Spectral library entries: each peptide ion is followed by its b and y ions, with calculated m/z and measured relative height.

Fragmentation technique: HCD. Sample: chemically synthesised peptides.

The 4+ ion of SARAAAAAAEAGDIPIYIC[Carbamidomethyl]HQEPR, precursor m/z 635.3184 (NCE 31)
175.119	40	y(1)
272.172	250	y(2)
300.167	50	b(7)++
335.685	200	b(8)++
371.204	180	b(9)++
386.215	20	b(4)
401.214	40	y(3)
413.685	20	y(6)++
435.725	150	b(10)++
438.220	50	y(10)+++
457.252	40	b(5)
471.244	30	b(11)++
528.289	110	b(6)
529.273	90	y(4)
533.265	10	y(13)+++
551.759	180	y(8)++
557.268	20	b(13)++
599.326	360	b(7)
608.301	60	y(9)++
647.316	10	y(17)+++
656.827	999	y(10)++
666.332	100	y(5)
670.363	689	b(8)
713.369	220	y(11)++
741.400	470	b(9)
770.882	50	y(12)++
799.393	260	y(13)++
800.410	110	b(17)++
826.362	210	y(6)
834.912	140	y(14)++
870.443	180	b(10)
899.433	40	y(15)++
934.952	20	y(16)++
939.447	140	y(7)
1041.507	50	y(19)++
1102.510	170	y(8)
1113.528	90	b(13)
1215.594	50	y(9)
1312.647	210	y(10)

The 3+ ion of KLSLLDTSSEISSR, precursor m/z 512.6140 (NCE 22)
175.119	30	y(1)
231.637	130	y(4)++
242.186	20	b(2)
262.151	150	y(2)
296.158	20	y(5)++
335.710	30	b(6)++
339.674	210	y(6)++
349.183	909	y(3)
383.190	70	y(7)++
386.234	120	b(7)++
429.750	20	b(8)++
433.714	70	y(8)++
442.302	90	b(4)
462.267	999	y(4)
491.228	20	y(9)++
537.787	120	b(10)++
555.386	190	b(5)
591.310	490	y(5)
594.330	80	b(11)++
670.413	310	b(6)
678.342	609	y(6)
765.374	200	y(7)
771.461	260	b(7)
858.493	290	b(8)
866.421	30	y(8)
945.525	150	b(9)
981.448	20	y(9)
1074.568	400	b(10)

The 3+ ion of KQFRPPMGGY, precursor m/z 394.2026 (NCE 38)
182.081	999	y(1)
239.103	190	y(2)
257.161	50	b(2)
280.669	40	b(4)++
329.195	290	b(5)++
377.722	120	b(6)++
443.242	30	b(7)++
471.753	60	b(8)++
500.263	30	b(9)++
560.330	60	b(4)
657.383	30	b(5)

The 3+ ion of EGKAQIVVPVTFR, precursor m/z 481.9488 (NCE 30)
175.119	50	y(1)
310.182	280	y(5)++
314.177	40	b(6)++
359.716	30	y(6)++
363.711	20	b(7)++
423.235	140	y(3)
514.262	70	b(5)
522.303	90	y(4)
619.356	999	y(5)
627.346	220	b(6)
718.425	180	y(6)
726.414	200	b(7)
817.493	40	y(7)
825.483	20	b(8)

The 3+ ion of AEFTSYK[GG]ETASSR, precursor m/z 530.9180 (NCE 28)
175.119	80	y(1)
201.087	839	b(2)
210.614	20	y(4)++
262.151	60	y(2)
348.155	110	b(3)
349.183	400	y(3)
420.220	500	y(4)
446.728	330	y(7)++
449.203	40	b(4)
471.222	40	b(7)++
521.268	609	y(5)
528.259	320	y(8)++
536.235	40	b(5)
571.775	589	y(9)++
622.299	559	y(10)++
650.310	659	y(6)
695.833	999	y(11)++
699.298	30	b(6)
760.355	80	y(12)++
892.448	320	y(7)
941.436	30	b(7)
1055.512	110	y(8)
1142.544	180	y(9)

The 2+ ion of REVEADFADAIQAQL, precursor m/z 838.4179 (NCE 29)
260.160	270	y(2)
286.151	20	b(2)
331.198	170	y(3)
385.219	60	b(3)
424.201	160	b(7)++
459.256	130	y(4)
459.719	170	b(8)++
514.262	100	b(4)
517.233	500	b(9)++
552.751	420	b(10)++
572.340	20	y(5)
585.299	100	b(5)
609.293	140	b(11)++
673.323	50	b(12)++
700.326	410	b(6)
708.841	200	b(13)++
847.394	180	b(7)
918.432	170	b(8)
1033.458	559	b(9)
1104.496	999	b(10)
1217.580	829	b(11)
1345.638	450	b(12)
1416.675	340	b(13)